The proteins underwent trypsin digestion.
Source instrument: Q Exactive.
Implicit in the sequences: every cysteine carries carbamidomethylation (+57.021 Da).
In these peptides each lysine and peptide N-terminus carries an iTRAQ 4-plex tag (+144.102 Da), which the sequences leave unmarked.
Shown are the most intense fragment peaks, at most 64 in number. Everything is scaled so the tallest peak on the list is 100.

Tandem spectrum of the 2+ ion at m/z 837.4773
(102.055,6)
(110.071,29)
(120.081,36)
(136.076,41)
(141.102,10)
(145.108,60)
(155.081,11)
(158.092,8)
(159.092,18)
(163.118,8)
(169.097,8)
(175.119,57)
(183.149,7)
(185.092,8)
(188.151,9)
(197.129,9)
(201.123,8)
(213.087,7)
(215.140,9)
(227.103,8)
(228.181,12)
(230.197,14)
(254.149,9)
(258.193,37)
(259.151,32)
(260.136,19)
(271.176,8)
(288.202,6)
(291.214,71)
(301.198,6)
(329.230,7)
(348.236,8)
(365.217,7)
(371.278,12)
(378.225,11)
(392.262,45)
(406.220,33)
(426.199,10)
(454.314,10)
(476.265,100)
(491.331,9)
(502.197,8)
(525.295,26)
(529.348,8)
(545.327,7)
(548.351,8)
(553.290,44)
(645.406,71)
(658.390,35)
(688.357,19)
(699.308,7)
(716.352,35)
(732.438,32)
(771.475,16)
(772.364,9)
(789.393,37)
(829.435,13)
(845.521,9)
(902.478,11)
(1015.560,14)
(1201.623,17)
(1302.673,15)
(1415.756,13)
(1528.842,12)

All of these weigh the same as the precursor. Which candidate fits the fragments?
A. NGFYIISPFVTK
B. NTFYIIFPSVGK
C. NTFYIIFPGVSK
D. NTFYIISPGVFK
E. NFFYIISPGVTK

NFFYIISPGVTK, candidate E.

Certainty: 0.99
Marked peaks:
Imm-F 120.081
Imm-Y 136.076
cleaved tag 145.108
internal PG 155.081
internal SP 185.092
internal IS 201.123
internal PGV 254.149
b1 259.151
y1 291.214
a2 378.225
y2 392.262
b2 406.220
y3 491.331
a3 525.295
y4 548.351
b3 553.290
y5 645.406
a4 688.357
b4 716.352
y6 732.438
b5 829.435
y7 845.521
Further peaks fit a co-eluting peptide: LLTGELLPTDGMIR, 2+, precursor 836.97. Ions: y1 175.119, y2 288.202, b2 371.278, y4 476.265, b4 529.348, b5 658.390, b6 771.475, y7 789.393, y8 902.478, y9 1015.560, y11 1201.623, y12 1302.673, y13 1415.756